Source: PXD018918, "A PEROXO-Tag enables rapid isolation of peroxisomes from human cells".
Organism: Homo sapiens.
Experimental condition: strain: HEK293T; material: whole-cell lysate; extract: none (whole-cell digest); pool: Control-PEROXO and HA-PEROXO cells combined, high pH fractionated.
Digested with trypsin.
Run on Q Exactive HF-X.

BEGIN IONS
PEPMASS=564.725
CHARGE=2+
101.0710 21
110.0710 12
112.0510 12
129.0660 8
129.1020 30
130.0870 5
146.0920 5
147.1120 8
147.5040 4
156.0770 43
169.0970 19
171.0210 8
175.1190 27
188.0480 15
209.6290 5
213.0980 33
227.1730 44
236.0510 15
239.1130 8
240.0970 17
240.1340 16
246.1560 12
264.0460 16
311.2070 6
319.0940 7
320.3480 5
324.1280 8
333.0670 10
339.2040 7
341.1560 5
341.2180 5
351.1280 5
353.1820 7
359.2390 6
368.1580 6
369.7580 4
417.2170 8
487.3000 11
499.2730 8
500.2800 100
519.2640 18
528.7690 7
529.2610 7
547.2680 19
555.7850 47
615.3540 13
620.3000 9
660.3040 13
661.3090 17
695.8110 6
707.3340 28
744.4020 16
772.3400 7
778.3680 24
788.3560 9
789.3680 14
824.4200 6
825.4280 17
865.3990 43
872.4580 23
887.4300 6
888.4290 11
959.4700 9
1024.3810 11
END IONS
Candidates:
- NC(mmts)SASTSQER [near certain]
PTMs: methylthio (MMTS) blocking on C2 | Chemical formula: C40H69N15O19S2 | Calculated mass: 1127.4336 Da | Bond coverage: 5 of 9 | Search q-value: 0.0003 | Order not fixed by the main ion series: N1-C2, T6-E9
Fragment annotation:
y1	175.1190
y5	620.3000
y6	707.3340
y7	778.3680
y8	865.3990
b2	264.0460
b3-H2O	333.0670
a2	236.0510
immonium Q	101.0710